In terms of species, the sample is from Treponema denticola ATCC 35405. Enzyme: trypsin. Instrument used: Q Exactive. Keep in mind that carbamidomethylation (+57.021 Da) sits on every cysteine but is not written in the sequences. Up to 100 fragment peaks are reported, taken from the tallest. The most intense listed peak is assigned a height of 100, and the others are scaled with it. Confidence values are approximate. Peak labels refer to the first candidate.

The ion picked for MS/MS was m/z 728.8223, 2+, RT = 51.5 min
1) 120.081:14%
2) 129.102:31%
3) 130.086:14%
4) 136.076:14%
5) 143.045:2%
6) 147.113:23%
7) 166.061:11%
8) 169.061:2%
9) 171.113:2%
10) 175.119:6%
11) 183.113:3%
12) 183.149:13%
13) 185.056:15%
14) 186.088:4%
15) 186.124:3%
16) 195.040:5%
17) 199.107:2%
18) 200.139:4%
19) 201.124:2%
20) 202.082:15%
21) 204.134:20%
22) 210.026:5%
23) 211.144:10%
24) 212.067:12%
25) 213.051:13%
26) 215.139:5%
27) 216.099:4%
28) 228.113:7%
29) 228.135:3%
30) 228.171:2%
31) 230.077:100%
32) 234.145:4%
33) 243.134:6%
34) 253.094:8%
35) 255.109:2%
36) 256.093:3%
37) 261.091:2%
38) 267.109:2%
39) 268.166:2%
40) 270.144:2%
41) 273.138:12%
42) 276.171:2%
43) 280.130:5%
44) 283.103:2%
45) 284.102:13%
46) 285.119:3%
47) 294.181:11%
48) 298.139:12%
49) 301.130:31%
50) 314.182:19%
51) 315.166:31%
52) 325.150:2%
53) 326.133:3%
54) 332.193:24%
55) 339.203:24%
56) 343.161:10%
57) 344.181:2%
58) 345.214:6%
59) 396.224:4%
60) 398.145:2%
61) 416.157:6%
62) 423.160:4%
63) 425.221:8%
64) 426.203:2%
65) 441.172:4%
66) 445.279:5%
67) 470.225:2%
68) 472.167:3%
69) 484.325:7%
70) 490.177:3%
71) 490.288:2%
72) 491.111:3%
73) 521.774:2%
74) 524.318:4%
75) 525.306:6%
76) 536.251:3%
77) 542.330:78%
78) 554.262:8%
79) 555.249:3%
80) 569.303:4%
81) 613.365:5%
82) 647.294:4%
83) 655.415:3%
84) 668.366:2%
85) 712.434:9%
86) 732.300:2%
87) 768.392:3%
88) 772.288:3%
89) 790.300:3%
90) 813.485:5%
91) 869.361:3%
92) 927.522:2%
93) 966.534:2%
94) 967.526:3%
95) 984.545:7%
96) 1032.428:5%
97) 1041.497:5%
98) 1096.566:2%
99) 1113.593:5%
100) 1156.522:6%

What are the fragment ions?
* 147.113 = y1
* 294.181 = y2
* 425.221 = y3
* 554.262 = y4
* 768.392 = y6
* 1041.497 = y9
* 1156.522 = y10
* 647.294 = y11^2
* 301.130 = b2
* 416.157 = b3
* 790.300 = b7
* 1032.428 = b9
* 129.102 = y1-H2O
* 130.086 = y1-NH3
* 276.171 = y2-H2O
* 536.251 = y4-H2O
* 398.145 = b3-H2O
* 772.288 = b7-H2O
* 273.138 = a2
* 344.181 = TIE internal
* 120.081 = imm F
* 136.076 = imm Y

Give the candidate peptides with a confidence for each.
YHDSADTIEMFK
Estimated probability: 99%
Likely also present: DNIEGNTGLPIQGK [z=2] - y2 204.134, b2 230.077, y3 332.193, b3 343.161, y4 445.279, y5 542.330, y6 655.415, y7 712.434, y8 813.485, y9 927.522, y10 984.545, y11 1113.593